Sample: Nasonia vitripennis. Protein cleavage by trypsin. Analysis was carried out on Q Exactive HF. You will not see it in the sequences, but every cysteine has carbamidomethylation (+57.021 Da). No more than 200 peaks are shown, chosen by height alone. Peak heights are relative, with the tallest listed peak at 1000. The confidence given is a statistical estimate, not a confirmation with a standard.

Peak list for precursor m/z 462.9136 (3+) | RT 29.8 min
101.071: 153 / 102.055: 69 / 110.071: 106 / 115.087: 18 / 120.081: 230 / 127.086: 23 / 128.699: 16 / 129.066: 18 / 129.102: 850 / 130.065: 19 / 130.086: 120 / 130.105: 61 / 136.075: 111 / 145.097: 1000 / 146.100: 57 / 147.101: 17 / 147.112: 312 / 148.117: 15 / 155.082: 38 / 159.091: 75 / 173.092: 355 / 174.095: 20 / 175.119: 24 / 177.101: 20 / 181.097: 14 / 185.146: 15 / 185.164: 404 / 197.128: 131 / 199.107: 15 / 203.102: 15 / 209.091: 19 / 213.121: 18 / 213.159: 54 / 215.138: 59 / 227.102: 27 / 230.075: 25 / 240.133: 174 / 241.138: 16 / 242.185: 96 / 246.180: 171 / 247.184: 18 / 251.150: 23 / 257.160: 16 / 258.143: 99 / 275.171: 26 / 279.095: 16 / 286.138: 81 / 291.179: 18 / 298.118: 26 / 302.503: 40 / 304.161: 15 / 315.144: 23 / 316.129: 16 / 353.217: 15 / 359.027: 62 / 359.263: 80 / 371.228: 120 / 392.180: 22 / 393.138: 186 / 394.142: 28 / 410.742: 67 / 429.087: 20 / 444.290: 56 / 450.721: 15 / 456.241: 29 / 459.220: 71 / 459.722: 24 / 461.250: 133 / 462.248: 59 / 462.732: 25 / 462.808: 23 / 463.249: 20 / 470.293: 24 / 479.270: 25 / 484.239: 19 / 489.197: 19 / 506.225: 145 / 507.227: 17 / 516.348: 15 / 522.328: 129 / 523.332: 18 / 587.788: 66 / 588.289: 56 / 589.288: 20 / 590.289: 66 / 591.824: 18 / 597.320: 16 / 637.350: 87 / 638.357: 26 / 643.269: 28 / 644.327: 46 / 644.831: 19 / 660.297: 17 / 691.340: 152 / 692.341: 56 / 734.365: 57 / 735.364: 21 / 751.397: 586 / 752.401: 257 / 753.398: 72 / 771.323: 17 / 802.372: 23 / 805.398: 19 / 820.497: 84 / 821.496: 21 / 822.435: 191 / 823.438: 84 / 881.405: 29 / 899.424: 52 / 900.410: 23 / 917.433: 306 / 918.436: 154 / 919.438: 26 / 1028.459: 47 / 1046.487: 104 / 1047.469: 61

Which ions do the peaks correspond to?
- 129.102: y1-H2O
- 185.164: a2
- 147.112: y1
- 917.433: y7
- 918.436: y7 13C
- 101.071: imm. Q
- 691.340: y5
- 461.250: y3
- 130.086: y1-NH3
- 371.228: int(IKE)
- 1046.487: y8
- 258.143: y2-NH3
- 159.091: imm. W
- 459.220: y7++
- 102.055: imm. E
- 590.289: y4
- 587.788: y9++
- 130.105: y1-H2O 13C
- 692.341: y5 13C
- 588.289: y9++ 13C
- 213.159: b2
- 899.424: y7-H2O
- 1028.459: y8-H2O
- 644.327: y10++
- 643.269: int(PETEW)
- 275.171: y2
- 919.438: y7 13C2
- 470.293: b4
- 459.722: y7++ 13C
- 802.372: y6-H2O
- 900.410: y7-NH3
- 484.239: int(KEPE)
- 644.831: y10++ 13C
- 771.323: int(PETEWQ)
- 257.160: y2-H2O
- 353.217: int(IKE-H2O)
- 148.117: y1 13C

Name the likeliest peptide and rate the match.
{"VIKEPETEWQK": "high, 99%"}

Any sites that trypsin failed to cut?
1 skipped, after K3.

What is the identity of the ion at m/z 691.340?
The ion y5 accounts for m/z 691.340: the last 5 residues (TEWQK), charge 1+.

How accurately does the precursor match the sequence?
The calculated m/z is 462.9136, so the error is -0.1 ppm.